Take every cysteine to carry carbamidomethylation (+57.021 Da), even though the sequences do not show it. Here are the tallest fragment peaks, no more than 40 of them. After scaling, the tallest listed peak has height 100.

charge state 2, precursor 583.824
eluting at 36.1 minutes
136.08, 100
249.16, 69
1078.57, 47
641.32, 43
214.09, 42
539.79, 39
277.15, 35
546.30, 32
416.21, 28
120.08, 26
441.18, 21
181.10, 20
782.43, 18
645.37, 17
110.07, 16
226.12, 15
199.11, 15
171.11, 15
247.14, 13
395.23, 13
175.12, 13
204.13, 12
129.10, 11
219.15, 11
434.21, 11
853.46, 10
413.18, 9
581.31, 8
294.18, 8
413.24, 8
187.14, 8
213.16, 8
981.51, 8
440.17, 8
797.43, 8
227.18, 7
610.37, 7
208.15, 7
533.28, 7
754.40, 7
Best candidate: PTLTLPGAPDGK (confidence 0.90)
Mods: none
Formula: C52H87N13O17
Calculated mass: 1165.6343 Da
Share of listed intensity explained: 25%
Backbone bonds with an ion: 5 of 11
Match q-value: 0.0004
Precursor neutral mass: 1165.633 Da
Order not fixed by the main ion series: P1-T2, L3-T4, P6-A8, P9-D10, G11-K12
Marked peaks: [(204.13, "y2"), (416.21, "y4"), (641.32, "y7"), (754.40, "y8"), (199.11, "b2"), (413.24, "b4"), (129.10, "y1-H2O"), (181.10, "b2-H2O"), (294.18, "b3-H2O"), (395.23, "b4-H2O"), (171.11, "a2"), (226.12, "int PGA")]

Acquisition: For digestion, trypsin was used. The peptide ions were fragmented by HCD; the mass spectrometer was Q Exactive.